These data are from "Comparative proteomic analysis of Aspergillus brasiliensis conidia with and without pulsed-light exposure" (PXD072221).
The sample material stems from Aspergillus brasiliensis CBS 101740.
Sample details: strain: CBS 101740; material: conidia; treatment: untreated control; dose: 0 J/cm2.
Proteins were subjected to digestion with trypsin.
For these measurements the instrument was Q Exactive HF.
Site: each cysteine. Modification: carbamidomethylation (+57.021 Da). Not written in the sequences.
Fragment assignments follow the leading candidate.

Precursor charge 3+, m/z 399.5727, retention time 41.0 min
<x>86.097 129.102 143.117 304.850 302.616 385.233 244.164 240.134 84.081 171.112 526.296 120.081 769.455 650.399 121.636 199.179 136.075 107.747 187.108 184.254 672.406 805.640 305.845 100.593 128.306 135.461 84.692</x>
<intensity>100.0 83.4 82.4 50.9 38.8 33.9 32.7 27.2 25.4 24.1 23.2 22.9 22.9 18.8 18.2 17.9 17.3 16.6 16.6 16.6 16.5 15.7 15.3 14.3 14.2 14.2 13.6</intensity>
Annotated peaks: 86.097: immonium L/I | 129.102: y1-18 | 143.117: a2 | 385.233: y7(2+) | 244.164: y2 | 84.081: immonium K-17 | 171.112: b2 | 526.296: internal-PPFAL | 120.081: immonium F | 769.455: y7 | 672.406: y6
Rank 1: GIEKPPFALPK
Estimated confidence: highly likely
Also possible: none
Modifications: none
Formula: C58H93N13O14
Precursor mass error: -0.2 ppm
Matched intensity: 59%
Bond coverage: 4 of 10
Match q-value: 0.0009
Species: Aspergillus brasiliensis
Residues whose order the peaks leave open: G1-I2, E3-K4, P6-L9, P10-K11